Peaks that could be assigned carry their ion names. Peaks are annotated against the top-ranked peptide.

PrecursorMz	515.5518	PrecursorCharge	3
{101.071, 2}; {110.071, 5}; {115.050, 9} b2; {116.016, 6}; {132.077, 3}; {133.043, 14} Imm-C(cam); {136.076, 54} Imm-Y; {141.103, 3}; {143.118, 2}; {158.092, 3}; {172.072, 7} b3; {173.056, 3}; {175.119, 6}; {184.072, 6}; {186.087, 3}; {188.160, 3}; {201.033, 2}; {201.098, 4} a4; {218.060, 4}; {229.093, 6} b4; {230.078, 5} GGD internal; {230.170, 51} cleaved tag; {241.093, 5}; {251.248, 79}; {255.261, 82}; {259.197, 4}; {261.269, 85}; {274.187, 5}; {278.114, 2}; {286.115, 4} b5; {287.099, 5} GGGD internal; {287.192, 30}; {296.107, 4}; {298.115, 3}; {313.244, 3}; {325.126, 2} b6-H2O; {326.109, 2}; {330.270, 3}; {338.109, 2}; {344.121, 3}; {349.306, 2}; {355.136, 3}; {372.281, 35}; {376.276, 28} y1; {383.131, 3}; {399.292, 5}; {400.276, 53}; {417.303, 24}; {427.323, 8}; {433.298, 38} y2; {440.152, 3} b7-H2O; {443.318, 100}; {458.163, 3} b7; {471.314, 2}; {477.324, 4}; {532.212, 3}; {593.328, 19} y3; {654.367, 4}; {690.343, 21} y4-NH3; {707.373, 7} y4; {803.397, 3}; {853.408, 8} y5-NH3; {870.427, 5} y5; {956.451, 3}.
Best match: GGGGGGDGC(cam)YNC(cam)GK(tmt) - very high
PTMs: carbamidomethylation on C9, carbamidomethylation on C12 and a TMT 6/10/11-plex tag on K14
Chemical formula: C57[13C]4H94N19[15N]O23S2
Monoisotopic mass: 1543.6347 Da
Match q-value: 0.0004
Source protein: Cellular nucleic acid-binding protein (MGAL_10B003447, A0A8B6EM47)
Location: 113-126
Protein's organism: Mytilus galloprovincialis
Measured neutral mass: 1543.634 Da
Order taken from the database: G6-D7, G8-C9

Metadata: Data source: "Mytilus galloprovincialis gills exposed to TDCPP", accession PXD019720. Species of origin: Mytilus galloprovincialis. Sample conditions: run type: fraction series; material: gills; mixed conditions: control, solvent control (acetone) and TDCPP 10 µg/L at 7 and 28 days; extract: high pH reversed-phase peptide fraction; fraction: fraction 1. The digest was prepared with trypsin. Tandem mass spectra were obtained on LTQ Orbitrap Elite.